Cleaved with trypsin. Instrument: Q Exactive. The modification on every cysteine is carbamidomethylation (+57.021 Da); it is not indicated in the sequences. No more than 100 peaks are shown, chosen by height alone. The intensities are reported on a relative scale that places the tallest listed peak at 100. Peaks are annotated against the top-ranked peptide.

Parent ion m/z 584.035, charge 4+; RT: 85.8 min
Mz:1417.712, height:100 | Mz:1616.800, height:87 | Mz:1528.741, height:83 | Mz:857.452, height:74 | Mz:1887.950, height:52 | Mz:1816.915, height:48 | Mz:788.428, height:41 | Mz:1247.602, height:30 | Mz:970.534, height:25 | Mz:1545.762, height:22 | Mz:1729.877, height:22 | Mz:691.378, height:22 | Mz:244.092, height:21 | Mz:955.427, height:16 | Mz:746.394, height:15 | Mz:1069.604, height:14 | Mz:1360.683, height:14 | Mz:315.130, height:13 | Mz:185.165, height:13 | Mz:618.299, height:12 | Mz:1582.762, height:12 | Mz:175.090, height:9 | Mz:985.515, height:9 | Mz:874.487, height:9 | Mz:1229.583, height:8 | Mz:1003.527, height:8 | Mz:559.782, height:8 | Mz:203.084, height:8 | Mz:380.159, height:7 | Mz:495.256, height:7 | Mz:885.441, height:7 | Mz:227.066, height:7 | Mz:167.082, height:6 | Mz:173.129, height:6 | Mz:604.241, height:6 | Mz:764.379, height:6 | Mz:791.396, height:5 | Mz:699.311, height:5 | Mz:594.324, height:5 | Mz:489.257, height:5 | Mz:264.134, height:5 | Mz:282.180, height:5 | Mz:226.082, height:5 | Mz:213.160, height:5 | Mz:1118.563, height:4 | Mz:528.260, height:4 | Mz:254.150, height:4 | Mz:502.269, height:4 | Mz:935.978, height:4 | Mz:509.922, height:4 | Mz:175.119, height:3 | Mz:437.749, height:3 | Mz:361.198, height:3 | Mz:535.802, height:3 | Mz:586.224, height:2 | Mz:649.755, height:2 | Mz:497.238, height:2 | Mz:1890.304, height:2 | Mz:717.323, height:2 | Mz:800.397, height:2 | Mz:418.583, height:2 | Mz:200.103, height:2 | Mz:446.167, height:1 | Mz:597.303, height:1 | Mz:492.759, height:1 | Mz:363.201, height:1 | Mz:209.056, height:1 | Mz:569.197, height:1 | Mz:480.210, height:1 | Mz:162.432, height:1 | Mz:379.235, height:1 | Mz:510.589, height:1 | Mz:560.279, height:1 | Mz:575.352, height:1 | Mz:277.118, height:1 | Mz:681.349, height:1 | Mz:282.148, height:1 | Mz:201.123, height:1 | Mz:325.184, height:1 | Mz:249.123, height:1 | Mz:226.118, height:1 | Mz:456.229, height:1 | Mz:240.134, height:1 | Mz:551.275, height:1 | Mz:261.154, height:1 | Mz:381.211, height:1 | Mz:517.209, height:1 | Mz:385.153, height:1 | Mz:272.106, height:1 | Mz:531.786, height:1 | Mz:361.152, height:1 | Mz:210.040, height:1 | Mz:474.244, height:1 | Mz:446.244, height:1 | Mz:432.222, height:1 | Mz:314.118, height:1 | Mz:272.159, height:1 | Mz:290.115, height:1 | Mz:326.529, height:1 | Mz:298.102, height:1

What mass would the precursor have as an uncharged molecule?
M = (m/z − 1.00728) × 4 = 2332.111 Da.

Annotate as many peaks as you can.
ion	m/z
y1 +R	175.119
y2 +W	361.198
y3 +Q	489.257
y4 +E	618.299
y5 +K	746.394
y6 +K	874.487
y6++	437.749
y7 +E	1003.527
y7++	502.269
y8 +D	1118.563
y8++	559.782
y9 +E	1247.602
y10 +I	1360.683
y11 +G	1417.712
y12 +Q	1545.762
y13 +A	1616.800
y14 +L	1729.877
y15 +S	1816.915
y16 +A	1887.950
b2 +DQ	244.092
b3 +A	315.130
b4 +M	446.167
b5 +A	517.209
b6 +S	604.241
b7 +L	717.323
y7-H2O	985.515
y9-H2O	1229.583
y12-NH3	1528.741
y12-H2O++	764.379
y13-NH3++	800.397
b2-H2O	226.082
b2-NH3	227.066
b3-NH3	298.102
b6-H2O	586.224
b7-H2O	699.311
b10-H2O	955.427
int. SL-CO	173.129
int. AM-CO	175.090
int. QA	200.103
int. SL	201.123
int. AM	203.084
int. ASL-H2O	254.150
int. MAS-H2O	272.106
int. ASL	272.159
int. MAS	290.115
int. AMAS	361.152
y8++ isotope	560.279

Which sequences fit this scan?
DQAMASLAQGIEDEKKEQWR
Confidence: 0.99

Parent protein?
ATP synthase subunit b (LOC113093924, A0A6P6P3M0, Carassius auratus), residues 136 to 155.

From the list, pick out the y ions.
y1, y2, y3, y4, y5, y6, y7, y8, y9, y10, y11, y12, y13, y14, y15 and y16.